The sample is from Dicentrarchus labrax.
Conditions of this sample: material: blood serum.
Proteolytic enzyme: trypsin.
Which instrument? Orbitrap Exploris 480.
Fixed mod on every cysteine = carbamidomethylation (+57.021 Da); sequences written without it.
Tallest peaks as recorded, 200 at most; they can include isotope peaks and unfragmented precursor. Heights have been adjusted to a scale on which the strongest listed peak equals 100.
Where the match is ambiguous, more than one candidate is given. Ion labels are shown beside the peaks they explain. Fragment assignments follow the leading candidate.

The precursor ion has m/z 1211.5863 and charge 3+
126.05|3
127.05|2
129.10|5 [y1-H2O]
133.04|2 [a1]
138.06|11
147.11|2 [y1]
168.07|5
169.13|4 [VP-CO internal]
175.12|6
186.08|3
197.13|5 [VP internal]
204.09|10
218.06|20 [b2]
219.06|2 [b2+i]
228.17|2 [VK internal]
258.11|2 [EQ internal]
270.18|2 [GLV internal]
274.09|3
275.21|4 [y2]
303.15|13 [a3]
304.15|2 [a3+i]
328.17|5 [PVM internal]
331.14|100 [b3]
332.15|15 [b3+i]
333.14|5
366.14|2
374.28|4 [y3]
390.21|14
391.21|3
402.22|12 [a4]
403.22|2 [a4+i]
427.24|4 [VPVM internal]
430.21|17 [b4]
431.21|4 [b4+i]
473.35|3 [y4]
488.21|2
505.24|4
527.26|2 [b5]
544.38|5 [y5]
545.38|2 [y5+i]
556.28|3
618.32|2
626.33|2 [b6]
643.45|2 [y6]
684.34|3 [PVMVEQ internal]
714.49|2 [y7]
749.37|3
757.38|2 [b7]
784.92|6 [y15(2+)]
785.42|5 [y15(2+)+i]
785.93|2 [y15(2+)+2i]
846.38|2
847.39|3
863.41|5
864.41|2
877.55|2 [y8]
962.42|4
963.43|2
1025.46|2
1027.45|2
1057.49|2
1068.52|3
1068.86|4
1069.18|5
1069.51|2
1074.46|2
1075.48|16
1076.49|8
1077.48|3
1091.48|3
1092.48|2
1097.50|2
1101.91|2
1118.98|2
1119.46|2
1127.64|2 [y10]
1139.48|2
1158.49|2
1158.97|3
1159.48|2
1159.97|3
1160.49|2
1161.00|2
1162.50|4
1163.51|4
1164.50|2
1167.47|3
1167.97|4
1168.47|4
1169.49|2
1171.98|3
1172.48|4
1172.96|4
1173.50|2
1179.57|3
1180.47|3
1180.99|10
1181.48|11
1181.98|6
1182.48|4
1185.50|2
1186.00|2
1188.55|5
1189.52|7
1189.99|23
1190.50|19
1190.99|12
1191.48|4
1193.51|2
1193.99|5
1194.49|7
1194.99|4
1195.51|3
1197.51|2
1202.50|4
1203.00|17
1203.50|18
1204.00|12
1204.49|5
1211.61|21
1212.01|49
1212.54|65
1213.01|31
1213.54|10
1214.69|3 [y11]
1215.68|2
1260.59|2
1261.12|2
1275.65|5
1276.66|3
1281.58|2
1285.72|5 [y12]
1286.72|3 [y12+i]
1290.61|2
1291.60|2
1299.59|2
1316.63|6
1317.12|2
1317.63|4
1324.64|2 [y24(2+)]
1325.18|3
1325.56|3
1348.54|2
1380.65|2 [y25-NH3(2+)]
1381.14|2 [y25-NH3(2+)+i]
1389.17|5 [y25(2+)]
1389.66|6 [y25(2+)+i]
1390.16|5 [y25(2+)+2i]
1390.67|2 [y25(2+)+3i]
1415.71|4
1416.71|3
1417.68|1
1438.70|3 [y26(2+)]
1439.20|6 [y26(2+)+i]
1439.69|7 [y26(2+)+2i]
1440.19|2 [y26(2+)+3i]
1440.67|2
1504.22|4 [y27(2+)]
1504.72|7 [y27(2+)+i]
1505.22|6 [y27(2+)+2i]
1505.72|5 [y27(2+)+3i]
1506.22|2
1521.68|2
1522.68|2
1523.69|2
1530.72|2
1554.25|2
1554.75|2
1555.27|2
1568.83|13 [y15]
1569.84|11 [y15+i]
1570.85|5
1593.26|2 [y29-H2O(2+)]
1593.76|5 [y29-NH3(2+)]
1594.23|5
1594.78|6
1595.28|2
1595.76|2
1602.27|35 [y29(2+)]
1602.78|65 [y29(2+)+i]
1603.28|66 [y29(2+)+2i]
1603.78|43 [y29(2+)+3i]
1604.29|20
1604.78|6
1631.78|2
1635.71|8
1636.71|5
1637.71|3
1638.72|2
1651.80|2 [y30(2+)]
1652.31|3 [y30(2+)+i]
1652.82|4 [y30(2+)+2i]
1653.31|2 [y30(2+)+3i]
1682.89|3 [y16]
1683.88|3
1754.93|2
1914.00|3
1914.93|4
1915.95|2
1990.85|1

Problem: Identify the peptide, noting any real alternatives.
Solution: CGLVPVMVEQYDEAKCANPGEASSYYAVAVVKK, secure, 99%

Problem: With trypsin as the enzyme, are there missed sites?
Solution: Yes, 2; the enzyme did not cut after K15 and K32.